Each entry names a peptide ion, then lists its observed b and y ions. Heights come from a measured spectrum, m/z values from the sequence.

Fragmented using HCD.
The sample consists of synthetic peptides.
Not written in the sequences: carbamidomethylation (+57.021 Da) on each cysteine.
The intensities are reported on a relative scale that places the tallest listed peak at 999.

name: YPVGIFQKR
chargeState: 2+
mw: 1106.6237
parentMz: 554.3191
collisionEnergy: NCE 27
peakList:
  175.119: 60  # y1
  261.123: 200  # b2
  303.214: 10  # y2
  360.192: 90  # b3
  374.727: 40  # y6²⁺
  417.213: 40  # b4
  424.261: 120  # y7²⁺
  431.272: 30  # y3
  472.787: 999  # y8²⁺
  530.297: 40  # b5
  578.341: 160  # y4
  691.425: 50  # y5
  748.446: 450  # y6
  847.515: 290  # y7
  933.519: 20  # b8
  944.568: 60  # y8

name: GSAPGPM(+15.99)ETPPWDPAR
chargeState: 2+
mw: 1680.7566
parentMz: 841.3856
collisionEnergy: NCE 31
peakList:
  175.119: 70  # y1
  343.209: 699  # y3
  458.236: 40  # y4
  644.315: 20  # y5
  656.803: 170  # y11²⁺
  685.314: 40  # y12²⁺
  733.840: 999  # y13²⁺
  741.368: 70  # y6
  769.359: 70  # y14²⁺
  838.421: 659  # y7
  844.351: 20  # b9
  939.468: 130  # y8
  1068.511: 90  # y9
  1215.546: 20  # y10
  1312.599: 30  # y11
  1369.620: 50  # y12
  1466.673: 20  # y13

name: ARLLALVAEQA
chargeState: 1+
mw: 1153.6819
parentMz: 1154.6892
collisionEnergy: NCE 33
peakList:
  218.114: 50  # y2
  228.146: 130  # b2
  341.230: 80  # b3
  347.156: 30  # y3
  418.193: 30  # y4
  454.314: 100  # b4
  517.262: 50  # y5
  525.351: 110  # b5
  638.435: 150  # b6
  737.503: 150  # b7
  808.540: 100  # b8
  937.583: 559  # b9
  1065.641: 160  # b10
  1083.652: 999  # y10

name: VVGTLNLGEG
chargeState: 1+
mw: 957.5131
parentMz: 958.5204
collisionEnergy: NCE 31
peakList:
  199.144: 646  # b2
  205.082: 101  # y2
  256.166: 151  # b3
  262.103: 262  # y3
  357.213: 726  # b4
  375.187: 232  # y4
  470.297: 343  # b5
  489.230: 383  # y5
  584.340: 999  # b6
  602.314: 172  # y6
  697.424: 747  # b7
  754.446: 151  # b8

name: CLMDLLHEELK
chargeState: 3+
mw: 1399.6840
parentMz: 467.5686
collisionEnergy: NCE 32
peakList:
  147.113: 539  # y1
  260.197: 509  # y2
  274.122: 390  # b2
  328.174: 360  # y5²⁺
  384.716: 190  # y6²⁺
  389.239: 130  # y3
  405.162: 70  # b3
  441.258: 300  # y7²⁺
  442.212: 20  # b7²⁺
  498.772: 360  # y8²⁺
  506.733: 30  # b8²⁺
  518.282: 360  # y4
  520.189: 160  # b4
  564.292: 679  # y9²⁺
  571.254: 30  # b9²⁺
  620.834: 90  # y10²⁺
  633.273: 40  # b5
  655.341: 999  # y5
  768.425: 440  # y6
  881.509: 210  # y7
  996.536: 410  # y8
  1127.577: 40  # y9
  1141.502: 20  # b9